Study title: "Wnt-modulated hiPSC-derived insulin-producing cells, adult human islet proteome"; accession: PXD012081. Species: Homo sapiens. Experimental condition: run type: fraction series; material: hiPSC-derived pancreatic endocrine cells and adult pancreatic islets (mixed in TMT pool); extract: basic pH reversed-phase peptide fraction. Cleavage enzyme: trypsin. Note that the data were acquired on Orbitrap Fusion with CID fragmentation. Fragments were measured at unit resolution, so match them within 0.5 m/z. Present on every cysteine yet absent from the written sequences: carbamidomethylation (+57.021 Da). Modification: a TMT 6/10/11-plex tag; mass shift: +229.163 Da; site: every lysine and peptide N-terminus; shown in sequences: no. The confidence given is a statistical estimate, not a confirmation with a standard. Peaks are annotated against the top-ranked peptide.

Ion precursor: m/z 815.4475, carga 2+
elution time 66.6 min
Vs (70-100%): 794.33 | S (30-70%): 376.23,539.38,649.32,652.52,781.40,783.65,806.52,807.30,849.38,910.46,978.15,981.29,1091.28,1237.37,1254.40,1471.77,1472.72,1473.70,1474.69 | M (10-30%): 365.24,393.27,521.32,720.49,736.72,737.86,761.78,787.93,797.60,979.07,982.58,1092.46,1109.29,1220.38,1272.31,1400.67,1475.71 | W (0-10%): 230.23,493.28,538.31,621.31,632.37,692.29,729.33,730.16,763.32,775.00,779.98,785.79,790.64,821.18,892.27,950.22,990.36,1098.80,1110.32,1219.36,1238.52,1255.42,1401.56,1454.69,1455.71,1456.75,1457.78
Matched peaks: 376.23 [y1]; 539.38 [y2]; 652.52 [y3]; 781.40 [y4]; 910.46 [y5]; 981.29 [y6]; 1109.29 [y7]; 1237.37 [y8]; 393.27 [b1]; 521.32 [b2]; 649.32 [b3]; 720.49 [b4]; 849.38 [b5]; 1091.28 [b7]; 1254.40 [b8]; 763.32 [y4-18]; 892.27 [y5-18]; 632.37 [b3-17]; 365.24 [a1]; 493.28 [a2]; 621.31 [a3]; 692.29 [a4]; 806.52 [parent-18^2+]; 1092.46 [b7 iso1]; 1110.32 [y7 iso1]; 1238.52 [y8 iso1]; 1255.42 [b8 iso1]
Top candidate: YQQAEELYK (confident, 99%)
Modifications: only the fixed ones
Calculated monoisotopic mass: 1628.8816 Da
Mass error: -0.7 ppm
Bonds covered: 8 of 8
Protein: Kinesin light chain 3 (KLC3, Q6P597)
Protein's organism: Homo sapiens
Residues the ladder does not order: none